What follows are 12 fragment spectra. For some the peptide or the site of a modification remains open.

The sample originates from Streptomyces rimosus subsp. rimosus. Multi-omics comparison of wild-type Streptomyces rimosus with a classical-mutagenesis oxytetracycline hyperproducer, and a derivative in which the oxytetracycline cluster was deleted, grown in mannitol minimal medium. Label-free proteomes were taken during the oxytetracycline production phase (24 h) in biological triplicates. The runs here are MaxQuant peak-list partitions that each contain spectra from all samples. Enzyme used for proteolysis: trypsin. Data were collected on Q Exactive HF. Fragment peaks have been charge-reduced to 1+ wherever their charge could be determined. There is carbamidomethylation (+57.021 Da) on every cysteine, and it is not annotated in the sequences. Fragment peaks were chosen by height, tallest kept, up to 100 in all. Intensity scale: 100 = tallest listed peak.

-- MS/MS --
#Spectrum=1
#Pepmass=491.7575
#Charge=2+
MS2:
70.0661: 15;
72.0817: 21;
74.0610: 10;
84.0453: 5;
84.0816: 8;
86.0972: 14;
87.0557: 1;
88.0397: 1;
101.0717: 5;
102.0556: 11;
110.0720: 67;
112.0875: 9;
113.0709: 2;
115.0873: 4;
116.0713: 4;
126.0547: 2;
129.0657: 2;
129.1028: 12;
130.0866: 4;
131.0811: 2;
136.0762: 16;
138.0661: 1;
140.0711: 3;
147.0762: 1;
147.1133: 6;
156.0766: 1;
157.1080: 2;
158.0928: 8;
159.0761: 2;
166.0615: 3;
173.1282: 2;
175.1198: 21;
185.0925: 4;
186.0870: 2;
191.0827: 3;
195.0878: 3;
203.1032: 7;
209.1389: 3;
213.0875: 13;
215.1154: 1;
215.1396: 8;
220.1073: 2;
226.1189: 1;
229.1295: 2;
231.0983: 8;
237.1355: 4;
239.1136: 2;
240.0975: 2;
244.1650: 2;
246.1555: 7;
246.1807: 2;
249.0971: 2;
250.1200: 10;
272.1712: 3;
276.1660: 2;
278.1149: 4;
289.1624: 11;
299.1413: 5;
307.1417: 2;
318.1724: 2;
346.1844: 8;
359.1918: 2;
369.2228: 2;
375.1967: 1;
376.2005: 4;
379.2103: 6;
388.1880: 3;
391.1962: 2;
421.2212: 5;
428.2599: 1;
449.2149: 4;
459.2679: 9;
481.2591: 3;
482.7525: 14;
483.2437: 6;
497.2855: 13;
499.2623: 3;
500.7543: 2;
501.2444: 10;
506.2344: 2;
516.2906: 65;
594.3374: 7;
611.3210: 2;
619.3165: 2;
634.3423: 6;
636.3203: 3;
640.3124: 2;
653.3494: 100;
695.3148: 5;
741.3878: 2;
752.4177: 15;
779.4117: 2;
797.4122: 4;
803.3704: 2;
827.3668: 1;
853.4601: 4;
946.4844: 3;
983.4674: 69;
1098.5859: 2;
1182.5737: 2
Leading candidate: ETVHGLGNR [0.99]
Molecular formula: C40H67N15O14 | Cleavages seen: 8 of 8 | Protein match: Beta-phosphoglucomutase (SRIMR7_21565, A0ABY3Z439) | Protein's organism: Streptomyces rimosus
Identified fragments:
Imm-V 72.08
Imm-T 74.06
Imm-E-H2O 84.05
Imm-L/I 86.10
Imm-N 87.06
a1 102.06
Imm-H 110.07
Imm-R-NH3 112.09
y1-H2O 157.11
y1-NH3 158.09
y1 175.12
internal HG 195.09
a2 203.10
internal VH-CO 209.14
b2-H2O 213.09
b2 231.10
internal VH 237.14
y2 289.16
y3 346.18
b4-H2O 449.21
y4 459.27
parent-H2O^2+ 482.75
parent-NH3^2+ 483.24
y5-NH3 499.26
b5-H2O 506.23
y5 516.29
b6-H2O 619.32
y6-NH3 636.32
y6 653.35
y7 752.42
y8 853.46

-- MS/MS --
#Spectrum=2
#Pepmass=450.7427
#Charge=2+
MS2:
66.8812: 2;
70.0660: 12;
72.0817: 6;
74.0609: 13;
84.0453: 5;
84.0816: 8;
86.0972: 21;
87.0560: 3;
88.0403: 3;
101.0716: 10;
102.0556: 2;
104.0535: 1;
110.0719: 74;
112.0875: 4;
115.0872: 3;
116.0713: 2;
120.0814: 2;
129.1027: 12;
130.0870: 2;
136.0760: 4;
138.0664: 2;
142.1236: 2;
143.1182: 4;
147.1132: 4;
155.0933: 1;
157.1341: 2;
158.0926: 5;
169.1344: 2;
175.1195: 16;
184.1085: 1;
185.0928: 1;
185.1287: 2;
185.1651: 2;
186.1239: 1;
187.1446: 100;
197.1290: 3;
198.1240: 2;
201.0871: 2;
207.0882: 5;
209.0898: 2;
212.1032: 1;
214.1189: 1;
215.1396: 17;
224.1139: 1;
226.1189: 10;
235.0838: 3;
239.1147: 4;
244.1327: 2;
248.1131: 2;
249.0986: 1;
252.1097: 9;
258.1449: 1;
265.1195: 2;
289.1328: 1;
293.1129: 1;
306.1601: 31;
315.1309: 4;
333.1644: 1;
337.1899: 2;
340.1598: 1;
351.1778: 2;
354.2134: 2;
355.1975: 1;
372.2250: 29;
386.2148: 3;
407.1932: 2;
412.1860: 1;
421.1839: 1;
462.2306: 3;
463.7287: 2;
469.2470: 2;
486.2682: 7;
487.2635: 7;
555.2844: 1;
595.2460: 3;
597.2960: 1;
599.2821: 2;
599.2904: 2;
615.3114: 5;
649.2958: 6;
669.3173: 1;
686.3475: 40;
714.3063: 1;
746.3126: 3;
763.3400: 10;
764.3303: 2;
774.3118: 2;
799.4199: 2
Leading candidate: TLAENPQK [0.99]
Molecular formula: C38H65N11O14 | Cleavages seen: 5 of 7 | Protein match: Adenosylhomocysteinase (ahcY, A0ABY3Z5Q4) | Protein's organism: Streptomyces rimosus
Identified fragments:
Imm-P 70.07
a1 74.06
Imm-E-H2O 84.05
Imm-K-NH3 84.08
Imm-L/I 86.10
Imm-N 87.06
Imm-Q 101.07
Imm-E 102.06
y1-H2O 129.10
y1-NH3 130.09
y1 147.11
internal LA-CO 157.13
internal NP-CO 184.11
internal LA 185.13
a2 187.14
b2-H2O 197.13
internal PQ-CO 198.12
internal AE 201.09
internal NP 212.10
b2 215.14
internal PQ 226.12
y2-NH3 258.14
internal AEN 315.13
internal NPQ 340.16
y3-H2O 354.21
y3-NH3 355.20
y3 372.23
internal AENP 412.19
y4 486.27
y5-H2O 597.30
y5 615.31
y6-NH3 669.32
y6 686.35

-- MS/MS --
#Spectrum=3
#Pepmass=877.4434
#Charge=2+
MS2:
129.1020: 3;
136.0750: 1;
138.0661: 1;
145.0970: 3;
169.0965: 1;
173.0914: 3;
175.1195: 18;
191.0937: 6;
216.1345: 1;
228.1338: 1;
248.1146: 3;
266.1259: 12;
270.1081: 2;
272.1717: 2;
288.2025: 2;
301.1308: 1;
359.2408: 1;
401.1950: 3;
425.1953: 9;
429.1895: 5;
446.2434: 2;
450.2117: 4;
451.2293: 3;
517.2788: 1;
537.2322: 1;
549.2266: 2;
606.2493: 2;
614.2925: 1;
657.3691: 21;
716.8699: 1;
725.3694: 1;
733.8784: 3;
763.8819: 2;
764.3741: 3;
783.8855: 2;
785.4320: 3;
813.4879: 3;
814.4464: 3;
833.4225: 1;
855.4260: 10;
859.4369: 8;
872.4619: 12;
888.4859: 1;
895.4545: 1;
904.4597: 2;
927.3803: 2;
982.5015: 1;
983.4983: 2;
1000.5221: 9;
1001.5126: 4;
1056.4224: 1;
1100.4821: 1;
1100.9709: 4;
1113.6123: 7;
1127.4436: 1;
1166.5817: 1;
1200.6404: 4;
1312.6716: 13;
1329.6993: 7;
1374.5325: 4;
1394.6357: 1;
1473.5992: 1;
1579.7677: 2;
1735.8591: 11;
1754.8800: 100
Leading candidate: TWHPATRPAGVEFER [0.90]
Molecular formula: C79H116N24O22 | Cleavages seen: 5 of 14 | Protein match: UPF0225 protein SRIMR7_00990 (SRIMR7_00990, A0ABY3YS08) | Protein's organism: Streptomyces rimosus
Identified fragments:
y1 175.12
internal AGV 228.13
b3 425.20
y3 451.23
b13-H2O^2+ 716.87
y13-NH3^2+ 725.37
y13^2+ 733.88
y8 904.46
b9-H2O 1000.52
b9-NH3 1001.51
y12-NH3 1312.67
y12 1329.70
b14 1579.77

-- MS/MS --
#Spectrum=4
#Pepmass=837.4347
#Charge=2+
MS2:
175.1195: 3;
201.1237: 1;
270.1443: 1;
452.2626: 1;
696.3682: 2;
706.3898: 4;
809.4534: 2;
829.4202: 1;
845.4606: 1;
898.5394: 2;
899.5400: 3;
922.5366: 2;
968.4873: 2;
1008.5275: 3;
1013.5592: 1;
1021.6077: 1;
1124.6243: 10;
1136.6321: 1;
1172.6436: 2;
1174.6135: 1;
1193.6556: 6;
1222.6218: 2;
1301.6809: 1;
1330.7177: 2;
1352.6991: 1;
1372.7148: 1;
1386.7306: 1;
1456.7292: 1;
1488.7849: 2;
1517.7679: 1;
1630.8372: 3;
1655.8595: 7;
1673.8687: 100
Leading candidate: ISSFDVYRPTLYGR [0.90]
Molecular formula: C77H116N20O22 | Cleavages seen: 5 of 13 | Protein match: Murein DD-endopeptidase MepH (mepH, A0ABY3Z6I6) | Protein's organism: Streptomyces rimosus
Identified fragments:
y1 175.12
b2 201.12
b3-H2O 270.14
y6 706.39
y7-NH3 845.46
b8 968.49
y8-NH3 1008.53
y9 1124.62
y10-NH3 1222.62
y11 1386.73
y12-NH3 1456.73
parent 1673.87

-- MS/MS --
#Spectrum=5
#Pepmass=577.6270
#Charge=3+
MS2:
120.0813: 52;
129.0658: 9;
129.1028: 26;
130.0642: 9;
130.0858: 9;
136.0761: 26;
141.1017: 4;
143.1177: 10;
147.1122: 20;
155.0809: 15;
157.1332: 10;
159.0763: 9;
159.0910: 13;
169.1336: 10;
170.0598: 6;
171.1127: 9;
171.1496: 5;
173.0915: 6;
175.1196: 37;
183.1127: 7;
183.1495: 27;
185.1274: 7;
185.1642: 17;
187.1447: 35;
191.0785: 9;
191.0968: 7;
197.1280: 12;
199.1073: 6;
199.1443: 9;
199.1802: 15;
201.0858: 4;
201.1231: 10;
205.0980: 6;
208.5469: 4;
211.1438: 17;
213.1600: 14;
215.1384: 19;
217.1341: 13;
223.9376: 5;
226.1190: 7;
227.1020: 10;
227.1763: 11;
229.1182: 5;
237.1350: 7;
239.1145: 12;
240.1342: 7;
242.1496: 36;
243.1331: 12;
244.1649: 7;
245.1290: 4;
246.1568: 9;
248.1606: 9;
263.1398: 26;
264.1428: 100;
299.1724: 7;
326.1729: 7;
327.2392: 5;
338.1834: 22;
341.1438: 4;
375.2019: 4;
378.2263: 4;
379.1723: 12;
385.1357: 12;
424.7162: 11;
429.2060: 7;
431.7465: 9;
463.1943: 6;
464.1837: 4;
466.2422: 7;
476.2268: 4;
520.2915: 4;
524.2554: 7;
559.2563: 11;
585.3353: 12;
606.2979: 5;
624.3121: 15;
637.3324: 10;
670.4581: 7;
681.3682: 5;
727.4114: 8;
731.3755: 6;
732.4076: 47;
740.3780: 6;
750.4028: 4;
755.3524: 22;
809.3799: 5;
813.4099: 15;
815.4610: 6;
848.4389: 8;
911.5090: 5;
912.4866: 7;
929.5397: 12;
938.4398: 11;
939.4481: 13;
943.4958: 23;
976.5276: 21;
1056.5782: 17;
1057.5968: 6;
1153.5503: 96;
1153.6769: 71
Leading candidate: THAGVSAMPFPELFAR [0.90]
Molecular formula: C79H119N21O21S | Cleavages seen: 7 of 15 | Protein match: Tyrocidine synthase 3 (tycC3, A0ABY3YY77) | Protein's organism: Streptomyces rimosus
Identified fragments:
Imm-F 120.08
y1 175.12
b2 239.11
y2 246.16
b5 466.24
b7-H2O 606.30
b7 624.31
y6 732.41
b8 755.35
y8 976.53

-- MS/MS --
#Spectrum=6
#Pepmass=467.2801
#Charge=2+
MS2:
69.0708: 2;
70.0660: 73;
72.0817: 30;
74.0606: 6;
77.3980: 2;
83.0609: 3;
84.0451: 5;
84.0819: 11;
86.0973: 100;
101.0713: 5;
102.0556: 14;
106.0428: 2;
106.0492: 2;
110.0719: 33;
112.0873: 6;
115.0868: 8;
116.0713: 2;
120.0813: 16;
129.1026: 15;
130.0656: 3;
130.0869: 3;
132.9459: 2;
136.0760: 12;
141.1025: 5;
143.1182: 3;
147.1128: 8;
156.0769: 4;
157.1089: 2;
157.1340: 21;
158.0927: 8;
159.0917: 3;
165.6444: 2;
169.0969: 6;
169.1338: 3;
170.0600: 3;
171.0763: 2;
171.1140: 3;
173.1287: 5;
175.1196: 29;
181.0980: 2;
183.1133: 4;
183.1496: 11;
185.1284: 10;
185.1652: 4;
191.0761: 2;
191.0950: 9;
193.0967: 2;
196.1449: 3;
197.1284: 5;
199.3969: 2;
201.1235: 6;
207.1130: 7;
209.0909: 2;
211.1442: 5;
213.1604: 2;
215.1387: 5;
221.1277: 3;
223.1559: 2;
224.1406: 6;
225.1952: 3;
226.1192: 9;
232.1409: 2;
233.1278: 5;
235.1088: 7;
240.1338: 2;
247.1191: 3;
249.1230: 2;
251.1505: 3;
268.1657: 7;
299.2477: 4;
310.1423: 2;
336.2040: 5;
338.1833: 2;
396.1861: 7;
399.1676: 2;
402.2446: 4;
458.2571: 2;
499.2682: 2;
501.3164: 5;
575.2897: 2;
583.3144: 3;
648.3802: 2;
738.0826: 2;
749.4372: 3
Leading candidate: IATFVVQR [0.98]
Molecular formula: C43H72N12O11 | Cleavages seen: 5 of 7 | Protein match: ABC transporter ATP-binding protein (SRIMR7_16580, A0ABY3Z0Y0) | Protein's organism: Streptomyces rimosus
Identified fragments:
Imm-V 72.08
Imm-T 74.06
Imm-Q-NH3 84.05
Imm-L/I 86.10
Imm-Q 101.07
Imm-R-NH3 112.09
Imm-F 120.08
y1-H2O 157.11
a2 157.13
y1-NH3 158.09
y1 175.12
b2 185.13
b3-H2O 268.17
y3 402.24
y4 501.32
y5 648.38
y6 749.44

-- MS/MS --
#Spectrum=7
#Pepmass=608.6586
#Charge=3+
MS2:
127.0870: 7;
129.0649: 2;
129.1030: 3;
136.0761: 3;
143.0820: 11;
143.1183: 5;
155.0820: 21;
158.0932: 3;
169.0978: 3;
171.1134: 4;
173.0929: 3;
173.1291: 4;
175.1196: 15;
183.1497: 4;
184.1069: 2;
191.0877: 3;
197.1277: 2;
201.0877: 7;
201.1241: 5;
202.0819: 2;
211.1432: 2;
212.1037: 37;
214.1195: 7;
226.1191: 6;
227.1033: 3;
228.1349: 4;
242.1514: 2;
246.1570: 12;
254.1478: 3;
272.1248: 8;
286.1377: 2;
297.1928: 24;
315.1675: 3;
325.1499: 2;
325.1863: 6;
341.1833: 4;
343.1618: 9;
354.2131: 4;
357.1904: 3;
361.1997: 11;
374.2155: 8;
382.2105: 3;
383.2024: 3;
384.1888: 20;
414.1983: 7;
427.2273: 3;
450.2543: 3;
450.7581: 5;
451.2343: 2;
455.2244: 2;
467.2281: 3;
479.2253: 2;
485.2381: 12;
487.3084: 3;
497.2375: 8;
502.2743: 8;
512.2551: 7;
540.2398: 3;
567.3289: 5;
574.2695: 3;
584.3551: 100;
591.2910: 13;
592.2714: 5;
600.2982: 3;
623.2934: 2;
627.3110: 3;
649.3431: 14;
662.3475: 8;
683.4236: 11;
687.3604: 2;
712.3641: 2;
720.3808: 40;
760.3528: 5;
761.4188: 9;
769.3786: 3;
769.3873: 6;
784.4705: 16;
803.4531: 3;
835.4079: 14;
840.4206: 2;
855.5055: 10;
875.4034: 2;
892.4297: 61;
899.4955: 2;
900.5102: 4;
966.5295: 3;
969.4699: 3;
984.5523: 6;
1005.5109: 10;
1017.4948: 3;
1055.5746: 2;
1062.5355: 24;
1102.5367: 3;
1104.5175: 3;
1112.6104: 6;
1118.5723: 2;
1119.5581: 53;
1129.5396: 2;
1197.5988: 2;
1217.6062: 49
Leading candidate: AAAEAAVQGAEATVPLQAR [0.99]
Molecular formula: C77H130N24O27 | Cleavages seen: 15 of 18 | Protein match: PTS-dependent dihydroxyacetone kinase, ADP-binding subunit DhaL (dhaL, A0ABY3ZG24) | Protein's organism: Streptomyces rimosus
Identified fragments:
b2 143.08
y1-NH3 158.09
y1 175.12
b3 214.12
internal AAV 242.15
y2 246.16
internal AAE 272.12
a4 315.17
b4-H2O 325.15
b4 343.16
y3-NH3 357.19
y3 374.22
b5 414.20
b6-H2O 467.23
b6 485.24
y5-NH3 567.33
y5 584.36
y6 683.42
b8 712.36
b9 769.39
y7 784.47
b10 840.42
y8 855.51
b11 969.47
y9 984.55
y11 1112.61

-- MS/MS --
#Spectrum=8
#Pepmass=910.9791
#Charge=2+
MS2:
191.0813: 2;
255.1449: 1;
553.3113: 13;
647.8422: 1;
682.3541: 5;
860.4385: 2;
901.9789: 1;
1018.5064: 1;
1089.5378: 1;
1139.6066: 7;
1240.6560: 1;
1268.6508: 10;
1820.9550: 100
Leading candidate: IVQGEVIREDEPPSPR [0.60]
Identified fragments:
y2-NH3 255.14
y5 553.31
y11^2+ 647.84
y6 682.35
parent-H2O^2+ 901.98
b10 1139.61
a11 1240.66
b11 1268.65
parent 1820.96

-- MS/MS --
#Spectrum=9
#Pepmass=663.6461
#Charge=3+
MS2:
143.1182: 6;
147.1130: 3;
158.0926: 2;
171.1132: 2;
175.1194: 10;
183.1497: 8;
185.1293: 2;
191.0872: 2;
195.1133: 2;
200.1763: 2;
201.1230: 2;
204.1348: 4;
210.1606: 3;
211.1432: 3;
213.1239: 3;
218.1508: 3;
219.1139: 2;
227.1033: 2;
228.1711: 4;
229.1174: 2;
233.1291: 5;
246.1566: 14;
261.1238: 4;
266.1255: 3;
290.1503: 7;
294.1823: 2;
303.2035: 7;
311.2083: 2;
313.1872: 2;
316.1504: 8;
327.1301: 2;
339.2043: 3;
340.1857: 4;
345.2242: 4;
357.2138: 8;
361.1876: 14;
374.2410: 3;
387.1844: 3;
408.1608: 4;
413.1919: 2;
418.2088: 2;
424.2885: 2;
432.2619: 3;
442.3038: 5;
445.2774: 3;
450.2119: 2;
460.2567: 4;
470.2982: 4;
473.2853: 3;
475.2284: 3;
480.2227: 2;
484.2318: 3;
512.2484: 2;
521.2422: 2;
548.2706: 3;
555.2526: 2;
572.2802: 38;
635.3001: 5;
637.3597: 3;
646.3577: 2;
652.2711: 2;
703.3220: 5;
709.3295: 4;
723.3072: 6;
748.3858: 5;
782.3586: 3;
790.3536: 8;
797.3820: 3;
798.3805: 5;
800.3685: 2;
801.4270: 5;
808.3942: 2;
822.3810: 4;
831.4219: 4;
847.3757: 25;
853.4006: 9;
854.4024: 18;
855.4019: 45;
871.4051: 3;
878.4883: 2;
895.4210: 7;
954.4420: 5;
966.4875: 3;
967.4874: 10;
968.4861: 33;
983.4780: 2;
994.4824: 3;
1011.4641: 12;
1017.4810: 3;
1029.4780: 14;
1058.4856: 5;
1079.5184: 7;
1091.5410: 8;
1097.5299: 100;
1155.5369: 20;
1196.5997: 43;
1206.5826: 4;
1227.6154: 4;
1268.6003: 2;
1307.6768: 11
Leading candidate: FAGHAGTGTATGIGSMPGGDAR [0.99]
Molecular formula: C82H129N27O29S | Cleavages seen: 16 of 21 | Protein match: Cobalamin-independent synthase, Catalytic domain (SRIMR7_11765, A0ABY3YYZ6) | Protein's organism: Streptomyces rimosus
Identified fragments:
y1-NH3 158.09
y1 175.12
b2 219.11
y2 246.16
internal AGH 266.13
internal PGGD 327.13
y3 361.19
b4 413.19
y4 418.21
y5 475.23
b5 484.23
y6-NH3 555.25
y6 572.28
y7 703.32
b16^2+ 709.33
b9-H2O 782.36
y8 790.35
b9 800.37
y9 847.38
b10-H2O 853.40
b10 871.41
b11-H2O 954.44
b12-H2O 1011.46
y11 1017.48
b12 1029.48
b15-H2O 1268.60

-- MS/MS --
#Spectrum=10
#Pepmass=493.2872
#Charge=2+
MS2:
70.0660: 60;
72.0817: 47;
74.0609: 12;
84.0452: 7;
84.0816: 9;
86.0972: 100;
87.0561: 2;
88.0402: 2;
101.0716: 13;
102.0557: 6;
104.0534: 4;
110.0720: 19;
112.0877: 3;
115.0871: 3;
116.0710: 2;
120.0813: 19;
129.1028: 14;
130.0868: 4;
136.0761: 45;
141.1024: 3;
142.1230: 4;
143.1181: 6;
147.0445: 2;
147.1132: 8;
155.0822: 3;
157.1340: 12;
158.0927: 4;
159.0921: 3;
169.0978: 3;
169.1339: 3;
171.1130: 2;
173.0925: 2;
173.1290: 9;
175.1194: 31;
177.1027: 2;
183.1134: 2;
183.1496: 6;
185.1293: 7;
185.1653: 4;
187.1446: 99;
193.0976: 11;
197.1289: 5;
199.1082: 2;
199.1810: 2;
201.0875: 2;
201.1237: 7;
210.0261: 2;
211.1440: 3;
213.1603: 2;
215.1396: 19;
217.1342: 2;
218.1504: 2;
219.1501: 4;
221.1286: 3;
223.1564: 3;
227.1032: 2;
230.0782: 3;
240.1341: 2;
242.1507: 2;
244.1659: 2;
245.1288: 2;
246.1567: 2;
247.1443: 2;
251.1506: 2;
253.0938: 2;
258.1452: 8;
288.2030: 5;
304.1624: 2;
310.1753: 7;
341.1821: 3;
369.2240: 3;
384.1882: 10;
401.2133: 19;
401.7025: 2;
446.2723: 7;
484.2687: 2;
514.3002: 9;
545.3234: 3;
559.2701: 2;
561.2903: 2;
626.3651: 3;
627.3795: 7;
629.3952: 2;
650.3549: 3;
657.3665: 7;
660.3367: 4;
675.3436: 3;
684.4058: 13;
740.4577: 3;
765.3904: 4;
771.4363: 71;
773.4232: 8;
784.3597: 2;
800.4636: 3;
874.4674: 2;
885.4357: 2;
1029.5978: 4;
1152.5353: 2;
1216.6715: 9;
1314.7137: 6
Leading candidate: TLSGLLPER [0.99]
Molecular formula: C43H76N12O14 | Cleavages seen: 7 of 8 | Protein match: Peptidase M48 domain-containing protein (SRIMR7_27210, A0ABY3Z8P2) | Protein's organism: Streptomyces rimosus
Identified fragments:
Imm-P 70.07
a1 74.06
Imm-E-H2O 84.05
Imm-L/I 86.10
Imm-E 102.06
Imm-R-NH3 112.09
internal GL-CO 143.12
y1-NH3 158.09
internal GL 171.11
internal LS-CO 173.13
y1 175.12
internal LS-H2O 183.11
internal LP-CO 183.15
a2 187.14
b2-H2O 197.13
internal PE-CO 199.11
internal LS 201.12
internal LP 211.14
b2 215.14
internal PE 227.10
internal LSG-H2O 240.13
internal LSG 258.15
y2 304.16
b4-H2O 341.18
y3-NH3 384.19
y3 401.21
y4 514.30
y5 627.38
y6 684.41
y7 771.44

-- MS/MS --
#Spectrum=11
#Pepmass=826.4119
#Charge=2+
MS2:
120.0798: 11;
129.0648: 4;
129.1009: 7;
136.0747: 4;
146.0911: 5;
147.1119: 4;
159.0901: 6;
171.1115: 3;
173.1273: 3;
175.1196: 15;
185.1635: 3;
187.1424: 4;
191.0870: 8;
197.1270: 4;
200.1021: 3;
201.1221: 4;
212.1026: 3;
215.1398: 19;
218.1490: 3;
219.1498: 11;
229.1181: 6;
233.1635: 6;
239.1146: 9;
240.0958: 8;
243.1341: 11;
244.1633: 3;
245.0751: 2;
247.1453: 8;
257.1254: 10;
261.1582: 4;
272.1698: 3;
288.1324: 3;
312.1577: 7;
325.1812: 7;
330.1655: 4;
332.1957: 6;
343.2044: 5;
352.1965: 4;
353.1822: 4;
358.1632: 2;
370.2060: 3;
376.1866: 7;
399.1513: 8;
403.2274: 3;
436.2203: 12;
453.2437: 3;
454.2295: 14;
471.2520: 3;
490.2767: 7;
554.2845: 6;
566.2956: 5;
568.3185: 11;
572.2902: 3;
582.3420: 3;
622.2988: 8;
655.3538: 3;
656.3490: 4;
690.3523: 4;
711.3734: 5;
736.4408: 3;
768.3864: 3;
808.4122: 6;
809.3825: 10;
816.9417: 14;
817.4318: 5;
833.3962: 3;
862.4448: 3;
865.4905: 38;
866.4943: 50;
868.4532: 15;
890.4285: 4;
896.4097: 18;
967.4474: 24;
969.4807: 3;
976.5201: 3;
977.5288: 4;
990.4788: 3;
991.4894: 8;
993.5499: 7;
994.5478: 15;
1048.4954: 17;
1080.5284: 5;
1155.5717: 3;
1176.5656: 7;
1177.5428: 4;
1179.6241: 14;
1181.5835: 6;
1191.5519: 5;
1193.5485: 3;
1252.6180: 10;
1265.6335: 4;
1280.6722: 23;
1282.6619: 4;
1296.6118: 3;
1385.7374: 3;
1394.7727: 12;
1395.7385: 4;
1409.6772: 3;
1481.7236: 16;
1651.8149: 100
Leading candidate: EILDTIASGGEYANAK [0.99]
Molecular formula: C71H114N18O27 | Cleavages seen: 12 of 15 | Protein match: DUF4334 domain-containing protein (SRIMR7_40365, A0ABY3ZE54) | Protein's organism: Streptomyces rimosus
Identified fragments:
y1-H2O 129.10
Imm-Y 136.07
y1 147.11
y2-NH3 201.12
a2 215.14
y2 218.15
b2 243.13
y3 332.20
y4 403.23
b4 471.25
b5-H2O 554.28
y5 566.30
b5 572.29
y8 809.38
y9 896.41
y10 967.45
y11 1080.53
y12 1181.58
y13 1296.61
y14 1409.68
parent 1651.81

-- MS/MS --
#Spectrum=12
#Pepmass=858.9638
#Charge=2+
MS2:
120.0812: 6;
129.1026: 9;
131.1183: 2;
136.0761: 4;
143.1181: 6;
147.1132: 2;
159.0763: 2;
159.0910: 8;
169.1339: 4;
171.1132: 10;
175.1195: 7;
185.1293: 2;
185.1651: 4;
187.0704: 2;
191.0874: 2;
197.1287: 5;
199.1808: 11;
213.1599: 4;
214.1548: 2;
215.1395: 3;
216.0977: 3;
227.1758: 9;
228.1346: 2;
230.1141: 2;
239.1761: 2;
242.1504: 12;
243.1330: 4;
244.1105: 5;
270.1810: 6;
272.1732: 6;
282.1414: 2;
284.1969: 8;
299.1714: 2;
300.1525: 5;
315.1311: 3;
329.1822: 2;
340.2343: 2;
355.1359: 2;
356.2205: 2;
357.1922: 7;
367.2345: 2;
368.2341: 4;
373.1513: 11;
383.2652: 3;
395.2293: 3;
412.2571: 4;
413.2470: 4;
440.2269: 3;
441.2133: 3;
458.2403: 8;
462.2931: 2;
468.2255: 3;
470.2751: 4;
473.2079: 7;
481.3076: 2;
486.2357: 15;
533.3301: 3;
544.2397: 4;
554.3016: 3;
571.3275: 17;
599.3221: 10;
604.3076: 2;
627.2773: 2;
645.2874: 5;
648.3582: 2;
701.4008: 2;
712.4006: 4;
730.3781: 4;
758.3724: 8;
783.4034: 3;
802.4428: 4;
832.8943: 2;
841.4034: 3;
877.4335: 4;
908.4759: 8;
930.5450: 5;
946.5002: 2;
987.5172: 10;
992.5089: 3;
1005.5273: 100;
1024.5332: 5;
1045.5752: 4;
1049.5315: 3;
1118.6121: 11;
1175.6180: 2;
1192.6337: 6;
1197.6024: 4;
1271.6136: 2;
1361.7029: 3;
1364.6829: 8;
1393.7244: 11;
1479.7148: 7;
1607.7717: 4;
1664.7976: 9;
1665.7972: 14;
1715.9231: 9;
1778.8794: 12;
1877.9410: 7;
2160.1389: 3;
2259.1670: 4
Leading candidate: ILEGWIPPYDATLTK [0.99]
Molecular formula: C82H125N17O23 | Cleavages seen: 9 of 14 | Protein match: Glutamyl-tRNA(Gln) amidotransferase subunit A (gatA1, A0ABY3YZT0) | Protein's organism: Streptomyces rimosus
Identified fragments:
y1-H2O 129.10
Imm-Y 136.08
y1 147.11
Imm-W 159.09
a2 199.18
b2 227.18
b3 356.22
internal GWI 357.19
internal EGW 373.15
b4-H2O 395.23
y4 462.29
internal PPYD 473.21
internal LEGW 486.24
y5 533.33
internal PPYDA 544.24
a5 571.33
b5 599.32
internal PPYDAT 645.29
y6 648.36
b6 712.40
y8 908.48
y9-H2O 987.52
y9 1005.53
y10 1118.61
y12 1361.70